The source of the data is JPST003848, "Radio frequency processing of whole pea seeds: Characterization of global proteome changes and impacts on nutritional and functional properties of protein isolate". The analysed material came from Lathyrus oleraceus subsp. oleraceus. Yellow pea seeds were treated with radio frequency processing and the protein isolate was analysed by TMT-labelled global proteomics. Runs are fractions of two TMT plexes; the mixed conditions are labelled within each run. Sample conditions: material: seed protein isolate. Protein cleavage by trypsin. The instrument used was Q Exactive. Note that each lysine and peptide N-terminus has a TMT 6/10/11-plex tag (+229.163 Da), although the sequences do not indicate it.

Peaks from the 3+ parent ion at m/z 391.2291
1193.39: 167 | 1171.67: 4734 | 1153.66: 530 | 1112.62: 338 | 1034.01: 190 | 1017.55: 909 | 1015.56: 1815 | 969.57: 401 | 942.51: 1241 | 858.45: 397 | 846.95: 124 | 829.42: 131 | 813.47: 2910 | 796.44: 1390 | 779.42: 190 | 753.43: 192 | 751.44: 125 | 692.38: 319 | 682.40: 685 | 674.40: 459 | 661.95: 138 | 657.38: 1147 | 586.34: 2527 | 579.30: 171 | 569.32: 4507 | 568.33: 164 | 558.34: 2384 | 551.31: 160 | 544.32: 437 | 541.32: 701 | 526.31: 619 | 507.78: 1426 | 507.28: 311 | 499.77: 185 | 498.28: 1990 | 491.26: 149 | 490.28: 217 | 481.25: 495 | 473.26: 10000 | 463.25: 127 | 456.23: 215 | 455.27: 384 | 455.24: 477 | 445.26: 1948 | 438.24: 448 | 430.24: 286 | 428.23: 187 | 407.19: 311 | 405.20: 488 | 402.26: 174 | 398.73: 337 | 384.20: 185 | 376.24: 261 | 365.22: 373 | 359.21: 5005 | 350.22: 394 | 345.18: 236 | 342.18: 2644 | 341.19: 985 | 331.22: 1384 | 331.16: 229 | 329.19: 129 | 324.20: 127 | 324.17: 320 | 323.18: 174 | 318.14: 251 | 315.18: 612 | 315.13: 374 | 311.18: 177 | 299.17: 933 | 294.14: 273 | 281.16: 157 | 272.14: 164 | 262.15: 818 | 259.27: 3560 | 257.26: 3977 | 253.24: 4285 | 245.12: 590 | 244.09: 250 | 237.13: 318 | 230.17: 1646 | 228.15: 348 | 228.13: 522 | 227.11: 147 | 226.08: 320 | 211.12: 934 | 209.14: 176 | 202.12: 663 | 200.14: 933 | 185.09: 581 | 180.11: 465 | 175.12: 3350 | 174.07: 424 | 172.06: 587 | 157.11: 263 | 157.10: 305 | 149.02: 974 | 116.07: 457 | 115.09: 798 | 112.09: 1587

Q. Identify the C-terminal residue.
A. Arginine, symbol R.

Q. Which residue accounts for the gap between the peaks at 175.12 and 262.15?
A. Gap of 87.03 observed, consistent with residue mass 87.03 for serine (S).

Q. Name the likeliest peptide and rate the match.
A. ENIARPSR
Posterior probability: 0.99
Also possible: -

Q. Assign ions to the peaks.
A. y1 at 175.12; y2 at 262.15; y3++ at 180.11; y6++ at 350.22; b2 at 473.26; b3 at 586.34; b4 at 657.38; b5 at 813.47; y1-H2O at 157.11; y2-NH3 at 245.12; y3-H2O at 341.19; y3-NH3 at 342.18; y4-NH3 at 498.28; y6-NH3 at 682.40; b2-H2O at 455.24; b2-NH3 at 456.23; b3-H2O at 568.33; b3-NH3 at 569.32; b5-NH3 at 796.44; b5-NH3++ at 398.73; b7-H2O++ at 490.28; a1 at 331.22; a2 at 445.26; a3 at 558.34; p at 1171.67; internal PS-CO at 157.10; internal PS at 185.09; internal NI-CO at 200.14; internal NI at 228.13; internal AR at 228.15; internal NIA at 299.17; internal NIAR at 455.27; immonium R-NH3 at 112.09; cleaved tag at 230.17

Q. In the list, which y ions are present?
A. y1, y2, y3 and y6.

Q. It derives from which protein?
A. Legumin B (LEGB, P14594, Pisum sativum), residues 174 to 181 (other genes whose proteins hold it: 3).

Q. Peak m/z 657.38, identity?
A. The m/z 657.38 peak is b4, meaning the first 4 residues (ENIA), charge 1+.

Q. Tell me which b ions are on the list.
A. b2, b3, b4 and b5.